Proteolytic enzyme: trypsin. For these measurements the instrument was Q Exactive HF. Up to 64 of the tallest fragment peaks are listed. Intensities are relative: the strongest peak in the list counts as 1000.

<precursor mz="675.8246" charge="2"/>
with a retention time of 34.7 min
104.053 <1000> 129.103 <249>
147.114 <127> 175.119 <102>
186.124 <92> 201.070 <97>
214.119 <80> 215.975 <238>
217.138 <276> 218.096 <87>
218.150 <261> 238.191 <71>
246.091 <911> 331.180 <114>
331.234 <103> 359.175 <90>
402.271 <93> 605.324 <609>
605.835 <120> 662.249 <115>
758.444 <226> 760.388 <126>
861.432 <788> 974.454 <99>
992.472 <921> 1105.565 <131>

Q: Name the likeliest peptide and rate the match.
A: GGMIMTNDEAIAK
Estimated confidence: almost certain

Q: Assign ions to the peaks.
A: 147.114: y1 | 218.150: y2 | 331.234: y3 | 402.271: y4 | 760.388: y7 | 861.432: y8 | 992.472: y9 | 1105.565: y10 | 246.091: b3 | 359.175: b4 | 129.103: y1-H2O | 974.454: y9-H2O | 218.096: a3 | 331.180: a4 | 104.053: imm. M

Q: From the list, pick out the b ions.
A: b3 and b4.

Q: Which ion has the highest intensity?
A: m/z 104.053 is imm. M: the immonium ion of methionine.